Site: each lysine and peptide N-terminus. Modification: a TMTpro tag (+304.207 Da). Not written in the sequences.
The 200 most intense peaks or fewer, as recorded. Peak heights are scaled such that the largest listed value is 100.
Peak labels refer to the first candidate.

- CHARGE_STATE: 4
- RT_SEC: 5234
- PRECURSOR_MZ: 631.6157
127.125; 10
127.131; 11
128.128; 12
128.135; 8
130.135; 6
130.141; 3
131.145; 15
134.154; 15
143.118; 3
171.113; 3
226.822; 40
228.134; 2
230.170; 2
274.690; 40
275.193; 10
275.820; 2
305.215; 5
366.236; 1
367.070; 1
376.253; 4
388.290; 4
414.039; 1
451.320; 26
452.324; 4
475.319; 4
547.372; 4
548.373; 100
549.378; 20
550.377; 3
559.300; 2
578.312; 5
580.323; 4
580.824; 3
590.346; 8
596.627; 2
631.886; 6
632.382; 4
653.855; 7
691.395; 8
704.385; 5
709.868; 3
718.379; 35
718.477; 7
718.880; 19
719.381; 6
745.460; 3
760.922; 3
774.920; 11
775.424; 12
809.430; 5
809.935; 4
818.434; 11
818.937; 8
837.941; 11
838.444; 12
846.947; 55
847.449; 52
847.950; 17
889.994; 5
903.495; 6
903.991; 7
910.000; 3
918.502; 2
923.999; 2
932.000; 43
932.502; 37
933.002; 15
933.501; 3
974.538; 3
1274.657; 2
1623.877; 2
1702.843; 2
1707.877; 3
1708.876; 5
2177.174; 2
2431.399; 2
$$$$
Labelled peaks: tag reporter = 127.125, tag reporter = 127.131, tag reporter = 128.128, tag reporter = 128.135, tag reporter = 130.135, tag reporter = 130.141, tag reporter = 131.145, tag reporter = 134.154, internal GI-CO = 143.118, internal GI = 171.113, internal GIG = 228.134, y2++ = 274.690, y2++ isotope = 275.193, intact tag = 305.215, b1 = 376.253, y1 = 451.320, y1 isotope = 452.324, b2 = 475.319, y2 = 548.373, y2 isotope = 549.378, y2 2nd isotope = 550.377, b8++ = 580.323, b8++ isotope = 580.824, b3 = 590.346, b9++ = 653.855, b4 = 704.385, b10-NH3++ = 709.868, b10++ = 718.379, y4 = 718.477, b10++ isotope = 718.880, b10++ 2nd isotope = 719.381, b11++ = 774.920, b5 = 775.424, b12-H2O++ = 809.430, b12-H2O++ isotope = 809.935, b12++ = 818.434, b12++ isotope = 818.937, b13-H2O++ = 837.941, b13-H2O++ isotope = 838.444, b13++ = 846.947, b13++ isotope = 847.449, b13++ 2nd isotope = 847.950, b14++ = 903.495, b14++ isotope = 903.991, b15++ = 932.000, b15++ isotope = 932.502, b15++ 2nd isotope = 933.002, b15++ 3rd isotope = 933.501
Interpretation: AVDNALRDFELSGIGLPK
Reliability: confident
Other possibilities: nothing close
Matched intensity: 85% | Bond coverage: 15 of 17 | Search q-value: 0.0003 | Residues whose order the peaks leave open: L6-D8

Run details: Protease for the digest: trypsin. The peptides were measured on Orbitrap Fusion Lumos.